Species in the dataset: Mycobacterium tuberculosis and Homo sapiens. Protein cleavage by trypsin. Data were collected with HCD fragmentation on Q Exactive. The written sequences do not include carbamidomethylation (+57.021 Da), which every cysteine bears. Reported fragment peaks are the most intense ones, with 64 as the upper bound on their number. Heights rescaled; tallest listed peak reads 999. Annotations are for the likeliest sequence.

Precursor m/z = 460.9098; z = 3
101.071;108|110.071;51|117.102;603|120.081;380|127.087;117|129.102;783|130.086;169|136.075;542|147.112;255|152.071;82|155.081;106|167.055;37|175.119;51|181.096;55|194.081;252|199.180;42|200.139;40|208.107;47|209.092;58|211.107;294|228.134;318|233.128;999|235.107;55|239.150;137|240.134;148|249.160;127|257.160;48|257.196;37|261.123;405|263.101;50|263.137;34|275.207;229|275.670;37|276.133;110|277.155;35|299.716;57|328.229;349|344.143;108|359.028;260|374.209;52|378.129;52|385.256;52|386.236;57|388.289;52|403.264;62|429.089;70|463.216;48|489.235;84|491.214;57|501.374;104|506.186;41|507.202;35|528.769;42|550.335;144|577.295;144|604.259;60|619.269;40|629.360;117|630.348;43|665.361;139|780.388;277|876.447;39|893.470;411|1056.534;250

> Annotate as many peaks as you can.
101.071: imm. Q; 120.081: imm. F; 129.102: y1-H2O+; 130.086: y1-NH3+; 136.075: imm. Y; 147.112: y1+; 200.139: a2+; 211.107: b2-NH3+; 228.134: b2+; 257.196: y2-H2O+; 275.207: y2+; 275.670: y4++; 344.143: int(LDD); 374.209: int(PYL); 378.129: int(DDF); 385.256: y3-H2O+; 386.236: y3-NH3+; 403.264: y3+; 489.235: int(PYLD); 491.214: int(LDDF); 506.186: int(DDFQ); 528.769: y8++; 550.335: y4+; 577.295: y9++; 604.259: int(PYLDD); 665.361: y5+; 780.388: y6+; 876.447: y7-NH3+; 893.470: y7+; 1056.534: y8+

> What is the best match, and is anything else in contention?
VQPYLDDFQKK
P(correct): 99%

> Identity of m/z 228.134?
Identity of m/z 228.134: b2+ - the first 2 residues (VQ), charge 1+.

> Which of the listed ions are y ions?
y1, y2, y3, y4, y5, y6, y7, y8 and y9.